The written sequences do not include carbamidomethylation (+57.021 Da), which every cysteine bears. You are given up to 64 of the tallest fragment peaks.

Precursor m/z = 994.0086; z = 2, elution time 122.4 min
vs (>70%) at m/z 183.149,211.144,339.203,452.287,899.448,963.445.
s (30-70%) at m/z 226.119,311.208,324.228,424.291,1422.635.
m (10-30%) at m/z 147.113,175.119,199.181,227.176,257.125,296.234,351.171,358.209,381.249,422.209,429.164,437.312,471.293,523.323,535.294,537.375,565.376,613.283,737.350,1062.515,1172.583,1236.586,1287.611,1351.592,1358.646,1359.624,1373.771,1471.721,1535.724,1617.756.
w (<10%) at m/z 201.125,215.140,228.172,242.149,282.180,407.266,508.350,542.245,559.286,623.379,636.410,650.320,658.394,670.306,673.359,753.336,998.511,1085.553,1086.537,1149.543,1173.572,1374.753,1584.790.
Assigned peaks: 147.11 [y1], 226.12 [b3], 242.15 [internal LAG], 282.18 [internal API], 311.21 [a4], 324.23 [internal PII], 339.20 [b4], 351.17 [y3], 358.21 [y4-CH4SO], 422.21 [y4], 424.29 [a5], 429.16 [internal PESD], 437.31 [internal PIII], 452.29 [b5], 471.29 [y5-CH4SO], 508.35 [internal PIIIA], 535.29 [y5], 537.38 [a6], 542.25 [internal PESDL], 565.38 [b6], 613.28 [internal PESDLA], 623.38 [internal PIIIAD], 636.41 [b7], 650.32 [y6], 737.35 [y7], 899.45 [y9-CH4SO], 963.45 [y9], 998.51 [y10-CH4SO], 1062.52 [y10], 1085.55 [y11-CH4SO], 1149.54 [y11], 1172.58 [y12-CH4SO], 1236.59 [y12], 1287.61 [y13-CH4SO], 1351.59 [y13], 1358.65 [y14-CH4SO], 1422.64 [y14], 1471.72 [y15-CH4SO], 1535.72 [y15]
ID: GAPIIIADSSVPESDLAGM[Oxidation]K (99%)
Modified residues: oxidation on M19; Theoretical neutral mass: 1985.9980 Da; Backbone bonds with an ion: 15 of 19; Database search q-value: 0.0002; Source protein: glutamine--fructose-6-phosphate transaminase (isomerizing) (gfat-2, Q19699); Location: 642-661; Organism: Caenorhabditis elegans; Observed mass: 1986.003 Da; Order not fixed by the main ion series: G1-P3, P12-E13, G18-M19

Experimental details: Species in the dataset: Caenorhabditis elegans and Homo sapiens. Proteins were subjected to digestion with trypsin. Fragmentation: HCD; instrument: Q Exactive HF.